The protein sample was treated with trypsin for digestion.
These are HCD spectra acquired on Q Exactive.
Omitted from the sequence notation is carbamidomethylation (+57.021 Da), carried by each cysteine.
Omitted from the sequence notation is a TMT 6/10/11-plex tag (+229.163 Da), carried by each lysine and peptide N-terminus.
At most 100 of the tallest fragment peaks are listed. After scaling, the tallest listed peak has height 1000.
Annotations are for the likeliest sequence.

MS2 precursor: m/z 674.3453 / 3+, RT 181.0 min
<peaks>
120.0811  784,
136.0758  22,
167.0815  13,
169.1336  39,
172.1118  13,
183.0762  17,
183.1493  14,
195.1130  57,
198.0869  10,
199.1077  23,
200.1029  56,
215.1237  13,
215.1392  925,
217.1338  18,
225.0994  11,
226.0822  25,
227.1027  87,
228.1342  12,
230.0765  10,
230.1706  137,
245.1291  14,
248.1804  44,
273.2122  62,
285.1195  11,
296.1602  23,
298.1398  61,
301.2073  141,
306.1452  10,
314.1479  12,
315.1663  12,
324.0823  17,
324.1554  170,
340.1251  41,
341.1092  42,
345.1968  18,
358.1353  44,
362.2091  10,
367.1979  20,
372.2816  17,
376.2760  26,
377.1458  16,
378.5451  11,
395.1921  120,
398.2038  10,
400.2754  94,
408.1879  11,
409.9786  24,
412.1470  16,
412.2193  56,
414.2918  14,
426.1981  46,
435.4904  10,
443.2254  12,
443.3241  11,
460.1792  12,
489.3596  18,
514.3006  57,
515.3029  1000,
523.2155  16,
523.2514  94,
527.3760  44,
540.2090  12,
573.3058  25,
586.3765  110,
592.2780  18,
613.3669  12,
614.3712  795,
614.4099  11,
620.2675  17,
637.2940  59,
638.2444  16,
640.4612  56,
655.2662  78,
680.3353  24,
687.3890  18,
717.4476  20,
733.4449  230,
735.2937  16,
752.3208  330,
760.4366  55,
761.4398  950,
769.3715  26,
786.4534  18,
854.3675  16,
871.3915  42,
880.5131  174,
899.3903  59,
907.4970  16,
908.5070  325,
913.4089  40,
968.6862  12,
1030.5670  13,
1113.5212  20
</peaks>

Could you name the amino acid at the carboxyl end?
Valine, written V.

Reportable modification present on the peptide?
None to report.

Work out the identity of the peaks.
215.14  y2 +PV
362.21  y3 +F
1113.52  y10
301.21  b1 +A
400.28  b2 +V
515.30  b3 +D
614.37  b4 +V
761.44  b5 +F
908.51  b6 +F
273.21  a1
372.28  a2
586.38  a4
733.44  a5
880.51  a6
195.11  internal PP
199.11  internal PE-CO
200.10  internal AQ
217.13  internal FP-CO
227.10  internal PE
230.08  internal ND
245.13  internal FP
298.14  internal PEA
306.15  internal PPE-H2O
314.15  internal AQN
324.16  internal PPE
358.14  internal QND
377.15  internal NDF
395.19  internal PPEA
426.20  internal PEAQ
523.25  internal PPEAQ
637.29  internal PPEAQN
655.27  internal PEAQND
120.08  imm(F)
230.17  intact tag

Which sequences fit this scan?
AVDVFFPPEAQNDFPV - very strong